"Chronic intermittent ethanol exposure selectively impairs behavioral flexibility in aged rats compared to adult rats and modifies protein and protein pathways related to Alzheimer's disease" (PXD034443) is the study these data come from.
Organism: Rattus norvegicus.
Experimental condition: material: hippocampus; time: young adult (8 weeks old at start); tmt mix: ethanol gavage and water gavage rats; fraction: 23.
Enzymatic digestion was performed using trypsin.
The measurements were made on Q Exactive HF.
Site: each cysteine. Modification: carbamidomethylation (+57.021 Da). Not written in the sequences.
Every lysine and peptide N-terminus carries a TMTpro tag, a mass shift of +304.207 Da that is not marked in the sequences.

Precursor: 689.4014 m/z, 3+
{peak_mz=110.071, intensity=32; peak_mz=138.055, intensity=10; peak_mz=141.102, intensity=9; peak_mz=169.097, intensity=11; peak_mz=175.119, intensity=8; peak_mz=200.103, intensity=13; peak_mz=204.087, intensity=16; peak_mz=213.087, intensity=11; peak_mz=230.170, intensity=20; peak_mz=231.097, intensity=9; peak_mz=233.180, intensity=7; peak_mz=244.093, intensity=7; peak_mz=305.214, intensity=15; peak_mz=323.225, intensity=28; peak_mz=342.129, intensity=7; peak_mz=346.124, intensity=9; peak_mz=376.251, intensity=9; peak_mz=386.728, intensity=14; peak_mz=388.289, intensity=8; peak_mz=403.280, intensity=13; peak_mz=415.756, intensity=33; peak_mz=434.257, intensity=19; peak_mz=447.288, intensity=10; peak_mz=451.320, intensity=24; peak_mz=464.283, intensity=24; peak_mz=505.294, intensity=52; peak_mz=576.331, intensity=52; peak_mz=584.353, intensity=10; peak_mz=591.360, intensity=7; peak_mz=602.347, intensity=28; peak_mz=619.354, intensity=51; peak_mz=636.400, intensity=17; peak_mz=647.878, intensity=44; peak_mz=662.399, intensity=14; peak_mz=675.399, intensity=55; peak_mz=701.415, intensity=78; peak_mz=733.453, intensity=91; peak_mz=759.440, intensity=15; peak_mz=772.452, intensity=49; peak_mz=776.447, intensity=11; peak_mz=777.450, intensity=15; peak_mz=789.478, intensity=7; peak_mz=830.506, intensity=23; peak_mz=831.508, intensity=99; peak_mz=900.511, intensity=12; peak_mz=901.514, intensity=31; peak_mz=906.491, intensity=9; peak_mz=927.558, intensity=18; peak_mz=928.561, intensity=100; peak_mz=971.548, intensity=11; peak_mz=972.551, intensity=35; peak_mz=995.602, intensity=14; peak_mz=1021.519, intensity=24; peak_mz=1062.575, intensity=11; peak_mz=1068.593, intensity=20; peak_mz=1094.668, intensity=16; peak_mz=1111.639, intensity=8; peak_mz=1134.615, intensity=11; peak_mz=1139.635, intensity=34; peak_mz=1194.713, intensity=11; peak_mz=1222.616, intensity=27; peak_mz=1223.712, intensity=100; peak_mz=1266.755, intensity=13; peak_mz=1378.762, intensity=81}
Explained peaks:
y1 +K	451.320
y3 +GQ	636.400
y4 +P	733.453
y5 +P	830.506
y5^2+	415.756
y6 +P	927.558
y6^2+	464.283
y10^2+	647.878
b1 +E	434.257
b2 +A	505.294
b3 +P	602.347
b4 +V	701.415
b5 +A	772.452
b6 +Q	900.511
b7 +A	971.548
b8 +P	1068.593
b9 +A	1139.635
a9	1111.639
whole tag	305.214
Rank 1: EAPVAQAPAPPPGQK
Confidence in the match: 99%
Mods: only the fixed ones | Precursor mass error: +0.3 ppm | Intensity explained: 36% | Bonds covered: 13 of 14 | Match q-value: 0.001 | Protein's organism: Rattus norvegicus | Order not shown by the fragments: G13-Q14